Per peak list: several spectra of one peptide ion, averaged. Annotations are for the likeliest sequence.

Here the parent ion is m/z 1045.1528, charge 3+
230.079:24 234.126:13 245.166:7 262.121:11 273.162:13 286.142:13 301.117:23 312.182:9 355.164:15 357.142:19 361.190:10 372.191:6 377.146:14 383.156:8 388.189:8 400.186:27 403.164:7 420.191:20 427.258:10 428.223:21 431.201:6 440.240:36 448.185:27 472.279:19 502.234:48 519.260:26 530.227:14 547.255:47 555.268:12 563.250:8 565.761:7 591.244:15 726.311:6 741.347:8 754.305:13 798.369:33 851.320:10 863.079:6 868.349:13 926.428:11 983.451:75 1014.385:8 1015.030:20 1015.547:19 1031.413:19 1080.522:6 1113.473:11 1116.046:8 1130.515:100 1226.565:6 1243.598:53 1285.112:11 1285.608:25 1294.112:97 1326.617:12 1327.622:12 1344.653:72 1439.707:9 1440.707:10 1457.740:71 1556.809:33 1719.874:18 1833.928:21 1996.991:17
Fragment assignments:
m/z 312.18: y2
m/z 440.24: y3
m/z 555.27: y4
m/z 741.35: y5
m/z 798.37: y6
m/z 926.43: y7
m/z 983.45: y8
m/z 1130.52: y9
m/z 565.76: y9 2+
m/z 1243.60: y10
m/z 1344.65: y11
m/z 1457.74: y12
m/z 1556.81: y13
m/z 1719.87: y14
m/z 1833.93: y15
m/z 1996.99: y16
m/z 1080.52: y17 2+
m/z 1116.05: y18 2+
m/z 1294.11: y22 2+
m/z 286.14: b3
m/z 400.19: b4
m/z 547.26: b5
m/z 1327.62: y11-NH3
m/z 1440.71: y12-NH3
m/z 1285.11: y22-H2O 2+
m/z 1285.61: y22-NH3 2+
m/z 383.16: b4-NH3
m/z 530.23: b5-NH3
m/z 372.19: a4
m/z 519.26: a5
m/z 230.08: int(DN)
m/z 234.13: int(NF-CO)
m/z 262.12: int(NF)
m/z 301.12: int(ADN)
m/z 357.14: int(PGSD)
m/z 377.15: int(DNF)
m/z 448.19: int(ADNF)
m/z 591.24: int(PGSDAY)
Peptide: VADNFPGSDAYYNYVLTLFGQGWDQHR (prob. 99%)
PTMs: none
Calculated monoisotopic mass: 3132.4366 Da
Share of listed intensity explained: 75%
Protein's organism: Escherichia coli
Residues whose order the peaks leave open: V1-D3, P6-D9, H26-R27

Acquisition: Origin (species): Escherichia coli. The fragmentation method was HCD.